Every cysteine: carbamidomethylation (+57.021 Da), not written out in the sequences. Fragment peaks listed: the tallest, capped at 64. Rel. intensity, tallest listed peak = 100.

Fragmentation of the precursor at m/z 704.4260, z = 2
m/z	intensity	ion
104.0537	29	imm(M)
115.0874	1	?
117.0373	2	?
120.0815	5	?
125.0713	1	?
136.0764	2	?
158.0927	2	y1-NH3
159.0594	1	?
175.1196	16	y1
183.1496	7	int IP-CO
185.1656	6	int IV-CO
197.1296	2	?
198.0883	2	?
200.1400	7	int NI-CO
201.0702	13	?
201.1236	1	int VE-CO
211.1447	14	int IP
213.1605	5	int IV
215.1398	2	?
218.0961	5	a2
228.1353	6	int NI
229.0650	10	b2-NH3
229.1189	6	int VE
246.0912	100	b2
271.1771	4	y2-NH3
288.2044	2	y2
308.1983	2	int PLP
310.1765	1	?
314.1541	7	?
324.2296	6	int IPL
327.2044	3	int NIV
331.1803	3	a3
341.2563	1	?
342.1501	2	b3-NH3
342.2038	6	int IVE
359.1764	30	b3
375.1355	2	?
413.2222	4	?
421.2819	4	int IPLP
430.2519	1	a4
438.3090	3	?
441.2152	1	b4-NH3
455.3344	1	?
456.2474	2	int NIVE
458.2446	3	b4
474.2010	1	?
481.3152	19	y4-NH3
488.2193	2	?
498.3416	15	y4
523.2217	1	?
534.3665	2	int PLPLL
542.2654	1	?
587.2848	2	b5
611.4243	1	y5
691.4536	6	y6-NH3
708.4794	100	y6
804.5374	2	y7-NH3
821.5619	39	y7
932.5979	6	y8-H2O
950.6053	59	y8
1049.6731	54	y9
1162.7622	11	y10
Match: MNIVEIPLPLLR, 99%
Molecular formula: C65H114N16O16S
Precursor mass error: +3.9 ppm
Explained intensity: 92%
Cleavages seen: 9 of 11
Precursor neutral mass: 1406.837 Da

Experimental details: The sample: organism: Treponema sp. T19; material: cell pellet. Peptides were produced with trypsin as the protease. Recorded on Q Exactive.